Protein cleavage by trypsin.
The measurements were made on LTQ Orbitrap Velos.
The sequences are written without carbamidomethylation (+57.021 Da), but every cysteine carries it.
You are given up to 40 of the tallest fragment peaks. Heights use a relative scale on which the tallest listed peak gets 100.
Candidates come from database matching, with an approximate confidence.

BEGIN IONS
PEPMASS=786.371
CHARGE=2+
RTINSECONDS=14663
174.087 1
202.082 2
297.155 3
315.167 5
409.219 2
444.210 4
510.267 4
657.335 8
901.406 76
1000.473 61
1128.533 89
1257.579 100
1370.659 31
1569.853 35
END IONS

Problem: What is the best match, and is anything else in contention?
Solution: NSLEQVDEFTRSF
Confidence in the match: 99%

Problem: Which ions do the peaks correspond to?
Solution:
409.219  y3+
510.267  y4+
657.335  y5+
901.406  y7+
1000.473  y8+
1128.533  y9+
1257.579  y10+
1370.659  y11+
202.082  b2+
315.167  b3+
444.210  b4+
297.155  b3-H2O+
174.087  a2+

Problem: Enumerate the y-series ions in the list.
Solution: y3, y4, y5, y7, y8, y9, y10 and y11.

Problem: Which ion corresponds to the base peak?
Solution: At m/z 1257.579 the ion is y10+, which denotes the last 10 residues (EQVDEFTRSF), charge 1+.

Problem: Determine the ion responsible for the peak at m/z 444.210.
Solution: m/z 444.210 is due to b4+, that is, the first 4 residues (NSLE), charge 1+.